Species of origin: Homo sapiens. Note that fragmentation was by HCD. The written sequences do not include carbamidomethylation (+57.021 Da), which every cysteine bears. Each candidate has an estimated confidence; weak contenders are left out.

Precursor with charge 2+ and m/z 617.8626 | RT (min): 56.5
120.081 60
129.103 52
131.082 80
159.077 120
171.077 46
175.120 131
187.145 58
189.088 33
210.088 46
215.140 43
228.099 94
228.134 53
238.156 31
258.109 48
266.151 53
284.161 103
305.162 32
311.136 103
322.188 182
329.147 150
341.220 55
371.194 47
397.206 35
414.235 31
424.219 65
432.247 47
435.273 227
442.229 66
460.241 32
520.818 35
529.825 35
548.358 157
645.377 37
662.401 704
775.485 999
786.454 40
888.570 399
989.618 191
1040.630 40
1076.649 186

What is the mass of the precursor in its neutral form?
1233.711 Da, the result of (m/z minus 1.00728) times 2.

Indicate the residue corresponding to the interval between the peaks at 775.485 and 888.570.
Gap 113.085: leucine or isoleucine (L/I), residue mass 113.084.

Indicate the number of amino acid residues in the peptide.
Number of residues: 11.

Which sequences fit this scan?
ASSTLLNILFR (confidence 99%)

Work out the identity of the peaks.
- y6, 775.49
- y5, 662.40
- y7, 888.57
- y3, 435.27
- y8, 989.62
- y9, 1076.65
- y2, 322.19
- y4, 548.36
- b4-H2O, 329.15
- y1, 175.12
- b2, 159.08
- b3-H2O, 228.10
- a2, 131.08
- b5-H2O, 442.23
- F immonium, 120.08
- int TL-CO, 187.15
- int LLN, 341.22
- int LN, 228.13
- a5, 432.25
- int ST-H2O, 171.08
- int TL, 215.14
- y5-NH3, 645.38
- y9-H2O 2+, 529.83
- int ST, 189.09
- b5, 460.24
- y2-NH3, 305.16